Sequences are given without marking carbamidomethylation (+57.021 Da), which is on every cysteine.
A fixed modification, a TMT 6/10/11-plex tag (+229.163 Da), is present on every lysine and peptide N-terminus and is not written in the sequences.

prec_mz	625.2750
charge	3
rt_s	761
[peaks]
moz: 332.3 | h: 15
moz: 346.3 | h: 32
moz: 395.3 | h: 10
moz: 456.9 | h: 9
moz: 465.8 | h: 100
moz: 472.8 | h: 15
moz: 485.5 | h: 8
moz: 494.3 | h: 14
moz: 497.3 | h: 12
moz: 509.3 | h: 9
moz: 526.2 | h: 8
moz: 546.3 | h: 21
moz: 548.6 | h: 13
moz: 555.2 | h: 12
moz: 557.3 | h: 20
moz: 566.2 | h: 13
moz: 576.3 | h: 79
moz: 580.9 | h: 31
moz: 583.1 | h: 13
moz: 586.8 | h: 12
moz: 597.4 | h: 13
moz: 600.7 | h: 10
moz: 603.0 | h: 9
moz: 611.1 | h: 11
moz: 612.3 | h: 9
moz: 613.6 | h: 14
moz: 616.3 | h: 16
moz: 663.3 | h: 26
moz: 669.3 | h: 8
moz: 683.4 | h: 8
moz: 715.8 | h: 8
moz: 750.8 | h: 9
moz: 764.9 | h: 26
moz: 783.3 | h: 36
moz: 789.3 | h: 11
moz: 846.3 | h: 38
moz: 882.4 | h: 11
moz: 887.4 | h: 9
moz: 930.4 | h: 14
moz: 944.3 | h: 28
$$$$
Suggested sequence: GGGPGGGNFGGS[Phospho]PGYGGGR
Conf.: very strong
Calculated monoisotopic mass: 1872.8107 Da | Bonds covered: 10 of 18 | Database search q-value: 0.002 | From protein: Heterogeneous nuclear ribonucleoproteins A2/B1 (HNRNPA2B1, P22626) | Organism: Homo sapiens | Neutral mass: 1872.803 Da | Cleavage: one end was not made by the enzyme | Residues whose order the peaks leave open: G1-G5, G11-S12, G16-R19
Peaks accounted for: 465.8 [b9^2]; 846.3 [y10-H3PO4]; 783.3 [b8]; 346.3 [y4]; 944.3 [y10]; 663.3 [y7]; 764.9 [b15^2]; 546.3 [y11^2]; 557.3 [b12-H3PO4^2]; 332.3 [y7^2]; 472.8 [y10^2]; 930.4 [b9]; 494.3 [b10^2]; 566.2 [y6]; 597.4 [b12-H2O^2]; 497.3 [y11-H3PO4^2]; 555.2 [b5]; 789.3 [y9-H3PO4]; 395.3 [y9-H3PO4^2]; 887.4 [y9]; 456.9 [b9-H2O^2]; 612.3 [b6]; 509.3 [y5]; 683.4 [b14^2]; 669.3 [b7]; 715.8 [b15-H3PO4^2]

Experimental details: The material is from Homo sapiens. The sample: strain: HEK293T; material: cells; extract: phosphopeptide enrichment (Fe-NTA); fraction: 4. The peptides result from digestion with trypsin. Fragmentation by CID; spectra measured on Orbitrap Fusion Lumos. Expect fragment mass errors of up to 0.5 m/z.